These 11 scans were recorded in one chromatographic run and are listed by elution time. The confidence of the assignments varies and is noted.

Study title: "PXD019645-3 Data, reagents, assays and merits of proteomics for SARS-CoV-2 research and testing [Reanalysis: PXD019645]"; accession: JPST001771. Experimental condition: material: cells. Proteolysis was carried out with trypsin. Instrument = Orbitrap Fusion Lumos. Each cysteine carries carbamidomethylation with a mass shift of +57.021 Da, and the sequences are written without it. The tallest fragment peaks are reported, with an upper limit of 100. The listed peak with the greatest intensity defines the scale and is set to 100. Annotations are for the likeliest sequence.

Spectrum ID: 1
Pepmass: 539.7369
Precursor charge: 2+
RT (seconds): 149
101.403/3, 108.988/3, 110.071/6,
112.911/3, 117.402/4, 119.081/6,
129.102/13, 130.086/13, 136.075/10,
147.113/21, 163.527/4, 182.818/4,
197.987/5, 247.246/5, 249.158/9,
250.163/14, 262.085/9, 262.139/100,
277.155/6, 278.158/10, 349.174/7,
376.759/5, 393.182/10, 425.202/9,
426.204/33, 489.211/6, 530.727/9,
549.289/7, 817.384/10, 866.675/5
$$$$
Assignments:
147.113 y1 +K
262.139 y2 +D
349.174 y3 +S
549.289 y5 +TV
817.384 y7 +MH
489.211 y8^2 +C
262.085 b2 +TC
129.102 y1-H2O
130.086 y1-NH3
530.727 prec-H2O^2
110.071 imm(H)
Suggested sequence: TCMHTVSDK
Posterior probability: 95%

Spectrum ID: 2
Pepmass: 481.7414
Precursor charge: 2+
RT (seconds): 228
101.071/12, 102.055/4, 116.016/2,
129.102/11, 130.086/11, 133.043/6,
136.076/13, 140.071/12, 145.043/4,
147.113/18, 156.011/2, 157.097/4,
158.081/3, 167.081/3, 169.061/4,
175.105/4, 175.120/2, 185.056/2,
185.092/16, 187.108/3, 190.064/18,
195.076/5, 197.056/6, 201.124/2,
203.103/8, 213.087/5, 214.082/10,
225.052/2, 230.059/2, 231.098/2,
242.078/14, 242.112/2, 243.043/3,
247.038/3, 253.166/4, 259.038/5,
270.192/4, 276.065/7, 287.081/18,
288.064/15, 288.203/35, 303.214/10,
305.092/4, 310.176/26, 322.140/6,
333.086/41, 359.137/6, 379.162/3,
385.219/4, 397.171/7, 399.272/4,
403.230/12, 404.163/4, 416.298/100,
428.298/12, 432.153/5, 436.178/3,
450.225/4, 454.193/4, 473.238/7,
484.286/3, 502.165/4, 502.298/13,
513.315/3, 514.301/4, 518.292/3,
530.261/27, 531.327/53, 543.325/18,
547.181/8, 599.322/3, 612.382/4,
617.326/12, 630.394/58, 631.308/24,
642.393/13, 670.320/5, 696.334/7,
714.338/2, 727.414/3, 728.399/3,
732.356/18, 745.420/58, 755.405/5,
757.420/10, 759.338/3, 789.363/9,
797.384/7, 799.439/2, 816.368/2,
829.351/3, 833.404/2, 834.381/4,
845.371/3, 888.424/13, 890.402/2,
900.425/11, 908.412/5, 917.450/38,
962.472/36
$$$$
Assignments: no ion series assigned
Suggested sequence: unassigned

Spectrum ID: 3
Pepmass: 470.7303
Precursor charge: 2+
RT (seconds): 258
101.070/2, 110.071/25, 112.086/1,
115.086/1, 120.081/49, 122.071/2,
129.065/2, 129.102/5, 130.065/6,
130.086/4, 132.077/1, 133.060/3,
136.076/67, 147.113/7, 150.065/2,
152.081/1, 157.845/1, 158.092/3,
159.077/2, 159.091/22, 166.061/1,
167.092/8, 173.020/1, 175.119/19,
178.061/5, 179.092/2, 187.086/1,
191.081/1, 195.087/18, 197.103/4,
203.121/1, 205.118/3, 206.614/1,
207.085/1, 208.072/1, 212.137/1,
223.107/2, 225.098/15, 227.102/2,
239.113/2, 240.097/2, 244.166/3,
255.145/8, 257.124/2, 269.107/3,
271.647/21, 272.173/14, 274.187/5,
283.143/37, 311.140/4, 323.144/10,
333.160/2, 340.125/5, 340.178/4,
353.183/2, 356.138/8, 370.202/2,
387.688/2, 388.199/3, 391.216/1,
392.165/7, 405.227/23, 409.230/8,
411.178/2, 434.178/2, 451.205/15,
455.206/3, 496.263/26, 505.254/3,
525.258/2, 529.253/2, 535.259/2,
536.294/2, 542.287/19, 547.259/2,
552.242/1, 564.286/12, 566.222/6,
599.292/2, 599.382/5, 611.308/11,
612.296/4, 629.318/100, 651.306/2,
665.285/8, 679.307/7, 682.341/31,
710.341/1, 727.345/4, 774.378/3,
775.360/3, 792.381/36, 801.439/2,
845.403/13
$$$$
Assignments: no ion series assigned
Suggested sequence: none found

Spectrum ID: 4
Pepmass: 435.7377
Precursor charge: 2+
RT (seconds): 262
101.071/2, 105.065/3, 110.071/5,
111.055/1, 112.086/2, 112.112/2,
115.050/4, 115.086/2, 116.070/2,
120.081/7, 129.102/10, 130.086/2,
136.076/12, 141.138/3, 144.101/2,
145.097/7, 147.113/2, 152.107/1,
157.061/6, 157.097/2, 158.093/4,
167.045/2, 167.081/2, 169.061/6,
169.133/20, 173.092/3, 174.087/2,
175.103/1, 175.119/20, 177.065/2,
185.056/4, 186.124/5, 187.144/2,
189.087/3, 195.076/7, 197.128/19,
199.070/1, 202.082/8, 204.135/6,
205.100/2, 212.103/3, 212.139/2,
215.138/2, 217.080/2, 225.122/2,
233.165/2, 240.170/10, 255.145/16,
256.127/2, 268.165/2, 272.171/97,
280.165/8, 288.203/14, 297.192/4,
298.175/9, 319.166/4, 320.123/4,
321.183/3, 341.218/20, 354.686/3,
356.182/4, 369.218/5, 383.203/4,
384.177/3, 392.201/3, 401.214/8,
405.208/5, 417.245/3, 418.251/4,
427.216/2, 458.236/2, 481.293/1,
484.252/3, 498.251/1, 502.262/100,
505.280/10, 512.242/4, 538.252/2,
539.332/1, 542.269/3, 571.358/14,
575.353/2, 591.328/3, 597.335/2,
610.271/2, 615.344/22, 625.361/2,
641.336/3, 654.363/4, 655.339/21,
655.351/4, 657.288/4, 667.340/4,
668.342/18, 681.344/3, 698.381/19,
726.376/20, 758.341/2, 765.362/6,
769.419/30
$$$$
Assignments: no ion series assigned
Suggested sequence: no reliable match

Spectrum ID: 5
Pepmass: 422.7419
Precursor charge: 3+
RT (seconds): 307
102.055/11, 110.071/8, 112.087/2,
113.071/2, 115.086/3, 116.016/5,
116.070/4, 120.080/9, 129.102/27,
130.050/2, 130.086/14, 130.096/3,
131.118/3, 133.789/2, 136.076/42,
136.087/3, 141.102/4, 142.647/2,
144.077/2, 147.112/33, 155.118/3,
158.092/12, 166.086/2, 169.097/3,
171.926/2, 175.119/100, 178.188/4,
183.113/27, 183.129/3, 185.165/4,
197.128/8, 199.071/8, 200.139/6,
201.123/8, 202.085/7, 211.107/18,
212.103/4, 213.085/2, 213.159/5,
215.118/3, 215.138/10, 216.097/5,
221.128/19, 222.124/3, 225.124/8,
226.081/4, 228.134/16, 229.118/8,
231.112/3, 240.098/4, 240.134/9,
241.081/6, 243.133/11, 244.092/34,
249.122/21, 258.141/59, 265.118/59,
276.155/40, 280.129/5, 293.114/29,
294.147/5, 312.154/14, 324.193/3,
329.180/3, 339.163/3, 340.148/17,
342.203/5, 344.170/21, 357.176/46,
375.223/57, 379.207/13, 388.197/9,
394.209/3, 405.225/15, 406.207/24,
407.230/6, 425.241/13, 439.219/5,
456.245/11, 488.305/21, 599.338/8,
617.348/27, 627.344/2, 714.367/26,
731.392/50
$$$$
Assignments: no ion series assigned
Suggested sequence: none found

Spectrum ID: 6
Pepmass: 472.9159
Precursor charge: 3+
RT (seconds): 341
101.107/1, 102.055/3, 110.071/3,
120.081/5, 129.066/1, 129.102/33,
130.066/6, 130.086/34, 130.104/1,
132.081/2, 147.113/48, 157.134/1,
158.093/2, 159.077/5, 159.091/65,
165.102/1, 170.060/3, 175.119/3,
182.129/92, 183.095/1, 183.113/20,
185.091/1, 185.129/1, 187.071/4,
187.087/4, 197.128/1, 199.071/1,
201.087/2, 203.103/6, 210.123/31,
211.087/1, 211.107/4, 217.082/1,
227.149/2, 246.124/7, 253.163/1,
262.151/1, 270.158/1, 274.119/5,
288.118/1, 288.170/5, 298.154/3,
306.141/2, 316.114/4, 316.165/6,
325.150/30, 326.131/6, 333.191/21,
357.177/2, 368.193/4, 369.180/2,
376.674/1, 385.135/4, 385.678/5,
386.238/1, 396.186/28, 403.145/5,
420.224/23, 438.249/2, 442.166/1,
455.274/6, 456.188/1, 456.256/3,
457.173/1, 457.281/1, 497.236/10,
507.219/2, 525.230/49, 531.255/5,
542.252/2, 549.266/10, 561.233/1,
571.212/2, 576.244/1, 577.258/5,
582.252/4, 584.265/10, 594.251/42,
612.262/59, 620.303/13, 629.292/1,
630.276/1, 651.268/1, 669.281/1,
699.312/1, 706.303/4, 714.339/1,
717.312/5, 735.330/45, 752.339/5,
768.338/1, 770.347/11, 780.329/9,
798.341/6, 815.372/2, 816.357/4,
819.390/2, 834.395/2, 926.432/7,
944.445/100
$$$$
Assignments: no ion series assigned
Suggested sequence: no peptide assigned

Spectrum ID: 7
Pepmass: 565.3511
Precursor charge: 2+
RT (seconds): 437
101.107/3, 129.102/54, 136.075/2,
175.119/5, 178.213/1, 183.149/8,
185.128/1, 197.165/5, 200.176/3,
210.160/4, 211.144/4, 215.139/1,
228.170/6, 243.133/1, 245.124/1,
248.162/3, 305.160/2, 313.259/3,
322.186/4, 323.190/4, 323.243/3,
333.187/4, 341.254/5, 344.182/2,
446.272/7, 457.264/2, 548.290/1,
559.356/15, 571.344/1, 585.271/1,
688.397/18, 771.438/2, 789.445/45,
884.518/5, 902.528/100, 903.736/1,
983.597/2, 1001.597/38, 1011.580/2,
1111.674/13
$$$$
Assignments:
789.445 y7
902.528 y8 +L
1001.597 y9 +V
228.170 b2 +KV
341.254 b3 +L
129.102 y1-H2O
771.438 y7-H2O
884.518 y8-H2O
210.160 b2-H2O
211.144 b2-NH3
323.243 b3-H2O
101.107 a1
200.176 a2
313.259 a3
Suggested sequence: KVLKEQSLGK
Posterior probability: 90%

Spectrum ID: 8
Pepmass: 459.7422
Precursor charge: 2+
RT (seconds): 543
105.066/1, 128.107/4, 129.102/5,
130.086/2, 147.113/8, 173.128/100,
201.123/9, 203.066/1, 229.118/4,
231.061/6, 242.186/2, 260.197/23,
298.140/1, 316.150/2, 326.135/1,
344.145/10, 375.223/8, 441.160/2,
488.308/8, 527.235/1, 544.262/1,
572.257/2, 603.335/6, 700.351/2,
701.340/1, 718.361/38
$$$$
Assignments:
147.113 y1 +K
375.223 y3 +EV
488.308 y4 +I
603.335 y5 +D
203.066 b2 +DS
316.150 b3 +L
544.262 b5 +DI
129.102 y1-H2O
130.086 y1-NH3
298.140 b3-H2O
Suggested sequence: DSLDIEVK
Posterior probability: 60%
Competing matches: DSLDLLDK - 25%; anything else - 15%
The evidence is split between these peptides.

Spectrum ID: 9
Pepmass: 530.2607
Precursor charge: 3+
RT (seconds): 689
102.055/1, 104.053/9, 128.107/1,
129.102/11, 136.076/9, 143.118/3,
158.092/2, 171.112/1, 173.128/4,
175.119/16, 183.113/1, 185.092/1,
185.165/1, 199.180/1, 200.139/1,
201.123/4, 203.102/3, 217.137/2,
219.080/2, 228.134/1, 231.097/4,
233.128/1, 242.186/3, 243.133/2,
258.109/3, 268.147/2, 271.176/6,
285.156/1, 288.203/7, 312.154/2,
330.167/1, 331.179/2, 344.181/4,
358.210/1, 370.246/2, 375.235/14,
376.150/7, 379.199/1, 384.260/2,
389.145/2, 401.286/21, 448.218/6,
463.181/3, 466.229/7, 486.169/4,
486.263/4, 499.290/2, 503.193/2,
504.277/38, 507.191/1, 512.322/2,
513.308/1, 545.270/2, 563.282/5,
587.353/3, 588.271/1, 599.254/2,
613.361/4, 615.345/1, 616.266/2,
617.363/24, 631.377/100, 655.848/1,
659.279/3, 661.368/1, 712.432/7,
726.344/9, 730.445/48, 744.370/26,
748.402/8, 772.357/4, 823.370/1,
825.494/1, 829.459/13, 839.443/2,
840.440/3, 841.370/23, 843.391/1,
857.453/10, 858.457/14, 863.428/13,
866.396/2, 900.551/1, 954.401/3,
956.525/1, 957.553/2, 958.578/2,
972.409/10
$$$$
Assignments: no ion series assigned
Suggested sequence: no reliable match

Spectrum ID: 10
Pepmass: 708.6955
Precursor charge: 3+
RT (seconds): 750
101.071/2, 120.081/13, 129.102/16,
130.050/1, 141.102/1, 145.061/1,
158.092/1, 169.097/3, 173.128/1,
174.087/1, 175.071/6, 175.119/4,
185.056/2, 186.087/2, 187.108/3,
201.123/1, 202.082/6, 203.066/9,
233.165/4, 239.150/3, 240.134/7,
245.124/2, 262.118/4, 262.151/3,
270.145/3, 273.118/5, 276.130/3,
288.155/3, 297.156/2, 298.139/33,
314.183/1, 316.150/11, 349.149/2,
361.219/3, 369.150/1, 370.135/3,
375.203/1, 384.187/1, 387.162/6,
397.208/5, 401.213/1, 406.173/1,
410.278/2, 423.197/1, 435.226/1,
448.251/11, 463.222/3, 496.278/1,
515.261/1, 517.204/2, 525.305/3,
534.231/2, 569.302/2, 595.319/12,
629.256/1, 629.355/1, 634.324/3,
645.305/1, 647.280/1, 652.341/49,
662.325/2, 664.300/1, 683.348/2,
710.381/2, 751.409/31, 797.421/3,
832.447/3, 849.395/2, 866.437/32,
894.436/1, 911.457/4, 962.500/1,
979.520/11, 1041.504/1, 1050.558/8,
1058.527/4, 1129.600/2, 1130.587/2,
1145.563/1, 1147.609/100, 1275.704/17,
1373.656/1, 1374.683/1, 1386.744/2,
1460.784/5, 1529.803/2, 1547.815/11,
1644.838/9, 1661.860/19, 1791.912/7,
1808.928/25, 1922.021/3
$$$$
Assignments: no ion series assigned
Suggested sequence: none found

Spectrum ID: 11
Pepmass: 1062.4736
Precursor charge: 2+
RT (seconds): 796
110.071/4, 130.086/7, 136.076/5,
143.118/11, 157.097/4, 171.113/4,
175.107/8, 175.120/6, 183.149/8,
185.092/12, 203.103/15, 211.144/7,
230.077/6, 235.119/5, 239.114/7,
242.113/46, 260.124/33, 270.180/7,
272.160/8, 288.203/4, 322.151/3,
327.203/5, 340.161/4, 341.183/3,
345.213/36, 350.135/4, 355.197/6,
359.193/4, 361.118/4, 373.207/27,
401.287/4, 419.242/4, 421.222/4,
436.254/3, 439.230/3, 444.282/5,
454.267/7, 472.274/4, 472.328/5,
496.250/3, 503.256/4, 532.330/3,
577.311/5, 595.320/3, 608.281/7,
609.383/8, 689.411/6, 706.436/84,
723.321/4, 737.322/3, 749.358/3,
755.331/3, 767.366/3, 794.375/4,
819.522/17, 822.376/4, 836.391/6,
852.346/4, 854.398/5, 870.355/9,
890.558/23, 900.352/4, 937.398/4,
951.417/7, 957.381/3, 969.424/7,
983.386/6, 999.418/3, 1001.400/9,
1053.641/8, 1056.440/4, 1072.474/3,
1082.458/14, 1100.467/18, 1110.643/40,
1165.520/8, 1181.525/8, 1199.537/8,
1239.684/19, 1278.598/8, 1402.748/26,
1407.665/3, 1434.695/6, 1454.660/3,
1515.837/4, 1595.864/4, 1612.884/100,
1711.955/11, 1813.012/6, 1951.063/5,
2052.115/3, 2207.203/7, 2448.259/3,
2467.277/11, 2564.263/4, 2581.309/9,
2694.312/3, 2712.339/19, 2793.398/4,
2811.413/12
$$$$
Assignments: no ion series assigned
Suggested sequence: unassigned